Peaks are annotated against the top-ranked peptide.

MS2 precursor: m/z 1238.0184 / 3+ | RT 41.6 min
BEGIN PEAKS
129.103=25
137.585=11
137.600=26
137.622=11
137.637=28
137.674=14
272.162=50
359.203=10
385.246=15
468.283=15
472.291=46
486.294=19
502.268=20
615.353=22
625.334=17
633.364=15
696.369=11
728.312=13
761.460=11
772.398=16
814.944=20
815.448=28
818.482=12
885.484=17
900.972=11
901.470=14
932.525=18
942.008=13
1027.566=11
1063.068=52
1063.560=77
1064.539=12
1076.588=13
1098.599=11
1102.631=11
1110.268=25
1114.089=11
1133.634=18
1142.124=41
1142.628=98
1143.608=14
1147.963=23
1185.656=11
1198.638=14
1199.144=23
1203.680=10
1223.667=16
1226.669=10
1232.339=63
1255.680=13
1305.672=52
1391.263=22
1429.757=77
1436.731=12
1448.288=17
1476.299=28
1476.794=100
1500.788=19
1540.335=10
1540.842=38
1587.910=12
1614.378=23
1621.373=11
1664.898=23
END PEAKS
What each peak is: 1429.757: y13 | 1232.339: parent-NH3 3+ | 1063.068: y21 2+ | 272.162: b3 | 472.291: y4 | 815.448: y15 2+ M+1 | 1476.299: y30 2+ | 1199.144: y24 2+ M+1 | 615.353: b6-H2O | 814.944: y15 2+ | 1500.788: y14 | 486.294: b5 | 1133.634: b24-NH3 2+ | 932.525: b9 | 885.484: y8 | 772.398: y7 | 468.283: b5-H2O | 633.364: b6 | 385.246: b4 | 901.470: y17 2+ M+1 | 1198.638: y24 2+ | 1587.910: b16 | 818.482: b8 | 1102.631: b11 | 900.972: y17 2+ | 761.460: b7 | 1098.599: y10 | 1540.335: y31 2+ | 359.203: y3 | 1203.680: b12
Hits:
#1 TGIITFKGNGLTLLGTPAGVGDKAPSFNVLANDLSPR (0.99)
Error: +9.1 ppm
Share of listed intensity explained: 44%
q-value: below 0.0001
Source protein: Thiol peroxidase (tpX, Q72CQ5)
Residues: 6-42
Species: Nitratidesulfovibrio vulgaris
Observed mass: 3711.033 Da

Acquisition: The study's record names Nitratidesulfovibrio vulgaris str. Hildenborough and Methanococcus maripaludis S2. Experimental condition: material: whole cells; medium: CCMA medium, anaerobic, 37 °C; time: stationary phase. The enzyme used for digestion was trypsin. For these measurements the instrument was Orbitrap Exploris 480 and fragmentation was done by HCD.